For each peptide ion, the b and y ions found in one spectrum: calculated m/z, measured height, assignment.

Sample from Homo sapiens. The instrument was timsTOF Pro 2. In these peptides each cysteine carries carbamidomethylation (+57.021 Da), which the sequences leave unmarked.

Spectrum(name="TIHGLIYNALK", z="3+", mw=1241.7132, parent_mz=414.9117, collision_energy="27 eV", peak_list={260.197: (15, "y(2)"), 331.234: (14, "y(3)"), 352.198: (18, "b(3)"), 409.219: (92, "b(4)"), 445.277: (39, "y(4)"), 446.269: (23, "y(8)++"), 514.798: (22, "y(9)++"), 522.303: (100, "b(5)"), 571.340: (20, "y(10)++"), 608.340: (50, "y(5)"), 635.388: (39, "b(6)"), 721.424: (16, "y(6)"), 798.451: (5, "b(7)"), 891.530: (19, "y(8)"), 912.494: (10, "b(8)")})

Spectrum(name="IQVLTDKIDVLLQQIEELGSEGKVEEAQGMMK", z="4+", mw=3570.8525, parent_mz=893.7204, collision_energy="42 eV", peak_list={242.150: (73, "b(2)"), 278.153: (44, "y(2)"), 341.218: (41, "b(3)"), 399.740: (5, "b(7)++"), 409.194: (44, "y(3)"), 454.302: (38, "b(4)"), 466.215: (63, "y(4)"), 513.795: (80, "b(9)++"), 555.350: (50, "b(5)"), 563.329: (75, "b(10)++"), 594.274: (40, "y(5)"), 604.294: (52, "y(11)++"), 619.871: (56, "b(11)++"), 665.311: (47, "y(6)"), 668.815: (30, "y(12)++"), 670.377: (57, "b(6)"), 676.413: (38, "b(12)++"), 712.331: (78, "y(13)++"), 740.443: (58, "b(13)++"), 740.842: (50, "y(14)++"), 794.354: (65, "y(7)"), 797.384: (40, "y(15)++"), 798.472: (47, "b(7)"), 804.472: (64, "b(14)++"), 861.014: (67, "b(15)++"), 861.906: (72, "y(16)++"), 911.556: (40, "b(8)"), 923.396: (38, "y(8)"), 925.535: (44, "b(16)++"), 926.427: (92, "y(17)++"), 982.969: (100, "y(18)++"), 990.057: (47, "b(17)++"), 1022.465: (32, "y(9)"), 1026.583: (35, "b(9)"), 1046.998: (57, "y(19)++"), 1111.027: (71, "y(20)++"), 1125.651: (35, "b(10)"), 1150.559: (38, "y(10)"), 1167.569: (47, "y(21)++"), 1207.581: (22, "y(11)"), 1224.111: (66, "y(22)++"), 1238.735: (23, "b(11)"), 1273.646: (7, "y(23)++"), 1331.159: (27, "y(24)++")})

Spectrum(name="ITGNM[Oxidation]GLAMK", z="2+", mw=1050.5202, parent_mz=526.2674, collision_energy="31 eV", peak_list={278.153: (100, "y(2)"), 533.239: (90, "b(5)"), 666.331: (70, "y(6)"), 774.381: (56, "b(8)"), 780.374: (29, "y(7)"), 837.396: (68, "y(8)"), 938.443: (90, "y(9)")})